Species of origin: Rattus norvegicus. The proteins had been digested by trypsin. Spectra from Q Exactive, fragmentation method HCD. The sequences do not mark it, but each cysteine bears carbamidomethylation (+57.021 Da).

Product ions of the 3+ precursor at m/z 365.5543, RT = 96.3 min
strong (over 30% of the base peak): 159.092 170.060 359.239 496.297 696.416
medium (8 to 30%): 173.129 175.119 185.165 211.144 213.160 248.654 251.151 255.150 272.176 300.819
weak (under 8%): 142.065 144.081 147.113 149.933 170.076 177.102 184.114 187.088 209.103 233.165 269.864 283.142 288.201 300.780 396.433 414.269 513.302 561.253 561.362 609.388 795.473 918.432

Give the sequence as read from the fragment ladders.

Converting the precursor at m/z 365.5543 (3+) to neutral mass gives 1093.641 Da.

y series | from C-terminus | start H2O + H+ (19.018):
y1 175.119: +156.101 = R
y2 288.201: +113.082 = L/I
y3 359.239: +71.038 = A
y4 496.297: +137.058 = H
y5 609.388: +113.091 = L/I
y6 696.416: +87.028 = S
y7 795.473: +99.057 = V
From the end of the y ladder to the whole peptide (MH+): 299.18 = maybe L/I + W; order not shown

So far the sequence reads [299.18 Da]VSLHALR, with masses in place of the unread parts. L = Leu or Ile.

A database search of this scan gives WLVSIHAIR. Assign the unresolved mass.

The gap of 299.18 is WL, calculated 299.163.
The peptide's calculated mass is 1093.640 Da.

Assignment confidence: high
Ion assignments:
y1 +R: 175.119
y2 +I: 288.201
y3 +A: 359.239
y4 +H: 496.297
y4++: 248.654
y5 +I: 609.388
y6 +S: 696.416
y7 +V: 795.473
a2: 272.176
LV-CO internal: 185.165
HA internal: 209.103
LV internal: 213.160
IH internal: 251.151
immonium W: 159.092